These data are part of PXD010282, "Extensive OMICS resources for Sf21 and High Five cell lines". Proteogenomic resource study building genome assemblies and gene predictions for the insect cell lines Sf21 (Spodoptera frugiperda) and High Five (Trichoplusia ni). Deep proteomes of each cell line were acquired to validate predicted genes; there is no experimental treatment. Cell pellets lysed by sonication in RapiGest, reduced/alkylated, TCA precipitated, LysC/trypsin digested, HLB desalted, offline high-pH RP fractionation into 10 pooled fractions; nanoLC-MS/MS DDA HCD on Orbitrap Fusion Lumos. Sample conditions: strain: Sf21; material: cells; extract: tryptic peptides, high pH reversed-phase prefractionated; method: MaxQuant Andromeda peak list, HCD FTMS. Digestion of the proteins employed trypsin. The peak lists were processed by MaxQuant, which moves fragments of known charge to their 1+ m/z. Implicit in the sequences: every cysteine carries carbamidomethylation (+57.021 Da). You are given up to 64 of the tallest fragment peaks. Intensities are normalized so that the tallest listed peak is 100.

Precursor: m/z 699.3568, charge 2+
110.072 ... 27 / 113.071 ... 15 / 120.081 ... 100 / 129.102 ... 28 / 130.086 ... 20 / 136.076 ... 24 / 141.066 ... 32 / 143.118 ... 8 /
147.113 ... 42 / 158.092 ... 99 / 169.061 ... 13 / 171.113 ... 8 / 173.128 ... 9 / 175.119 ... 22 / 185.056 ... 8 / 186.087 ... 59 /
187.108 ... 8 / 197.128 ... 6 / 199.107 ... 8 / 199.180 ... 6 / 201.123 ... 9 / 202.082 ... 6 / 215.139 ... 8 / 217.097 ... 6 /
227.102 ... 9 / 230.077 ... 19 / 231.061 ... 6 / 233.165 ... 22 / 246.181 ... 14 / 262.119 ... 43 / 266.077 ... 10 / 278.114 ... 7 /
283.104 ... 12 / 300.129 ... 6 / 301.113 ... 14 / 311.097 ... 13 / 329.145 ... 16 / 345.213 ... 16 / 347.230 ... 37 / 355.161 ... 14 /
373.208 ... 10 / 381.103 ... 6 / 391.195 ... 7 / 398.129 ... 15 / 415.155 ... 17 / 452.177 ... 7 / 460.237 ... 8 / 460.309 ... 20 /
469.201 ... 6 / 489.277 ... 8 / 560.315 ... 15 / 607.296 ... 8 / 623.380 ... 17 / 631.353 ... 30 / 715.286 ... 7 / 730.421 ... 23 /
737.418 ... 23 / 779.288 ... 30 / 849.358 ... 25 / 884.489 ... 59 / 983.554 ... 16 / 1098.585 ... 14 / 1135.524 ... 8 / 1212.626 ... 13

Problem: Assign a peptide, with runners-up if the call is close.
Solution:
1) NANDVFNYLTVK (prob. 99%)

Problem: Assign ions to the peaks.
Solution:
* 147.11 = y1
* 246.18 = y2
* 347.23 = y3
* 460.31 = y4
* 623.38 = y5
* 737.42 = y6
* 884.49 = y7
* 983.55 = y8
* 1098.59 = y9
* 1212.63 = y10
* 186.09 = b2
* 300.13 = b3
* 415.16 = b4
* 129.10 = y1-H2O
* 130.09 = y1-NH3
* 169.06 = b2-NH3
* 283.10 = b3-NH3
* 398.13 = b4-NH3
* 158.09 = a2
* 173.13 = int TV-CO
* 197.13 = int LT-H2O
* 201.12 = int TV
* 202.08 = int ND-CO
* 215.14 = int LT
* 230.08 = int ND
* 262.12 = int FN
* 278.11 = int NY
* 301.11 = int AND
* 329.15 = int NDV
* 391.20 = int NYL
* 120.08 = Imm-F
* 136.08 = Imm-Y

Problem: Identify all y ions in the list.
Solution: y1, y2, y3, y4, y5, y6, y7, y8, y9 and y10.

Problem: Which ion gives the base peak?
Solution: The ion observed at m/z 120.081 is Imm-F. It represents the immonium ion of phenylalanine.